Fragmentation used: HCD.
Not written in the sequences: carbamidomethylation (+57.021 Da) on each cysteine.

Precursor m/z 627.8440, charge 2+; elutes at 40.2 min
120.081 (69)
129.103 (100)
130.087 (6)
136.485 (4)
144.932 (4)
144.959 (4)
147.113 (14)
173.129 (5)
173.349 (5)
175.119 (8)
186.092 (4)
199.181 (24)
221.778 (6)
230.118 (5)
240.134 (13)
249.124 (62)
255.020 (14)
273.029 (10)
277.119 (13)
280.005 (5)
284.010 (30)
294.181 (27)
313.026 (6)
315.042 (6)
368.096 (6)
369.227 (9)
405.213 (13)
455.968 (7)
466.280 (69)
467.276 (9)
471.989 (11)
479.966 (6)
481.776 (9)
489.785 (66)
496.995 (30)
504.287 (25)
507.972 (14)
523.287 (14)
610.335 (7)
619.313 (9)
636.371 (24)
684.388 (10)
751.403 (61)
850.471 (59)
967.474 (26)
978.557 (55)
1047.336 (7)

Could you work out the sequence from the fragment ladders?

The precursor sits at m/z 627.8440 with charge 2+, so the neutral mass is 1253.673 Da.

y ions in order from the C-terminus, measured from water plus a proton (19.018):
y1 147.113: +128.095 = K
y2 294.181: +147.068 = F
y4 523.287: +229.106 = perhaps Q + T (order unknown)
y5 636.371: +113.084 = L/I
y6 751.403: +115.032 = D
y7 850.471: +99.068 = V
y8 978.557: +128.086 = K
From the final y ion to the full peptide (MH+): 276.12 = perhaps E + F (order unknown)

b ladder, starting at 1.007 for a proton, read from the N-terminus:
b2 277.119: +276.112 = perhaps E + F (order unknown)
b3 405.213: +128.094 = K
b4 504.287: +99.074 = V
b5 619.313: +115.026 = D

That gives <gap 276.112>KVDL<gap 229.106>FK; these steps do not settle the rest. Leu and Ile weigh the same, so both are written L.

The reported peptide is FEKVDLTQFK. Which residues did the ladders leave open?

- FE: calculated 276.111, observed 276.112
- TQ: calculated 229.106, observed 229.106
Whole peptide: calculated 1253.666 Da, measured 1253.673.

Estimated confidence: 0.99
Fragment annotation: immonium F (120.08), y1-H2O (129.10), y1-NH3 (130.09), y1 (147.11), a2 (249.12), b2 (277.12), y2 (294.18), b3 (405.21), y8++ (489.79), b4 (504.29), y4 (523.29), b5 (619.31), y5 (636.37), y6 (751.40), y7 (850.47), y8 (978.56)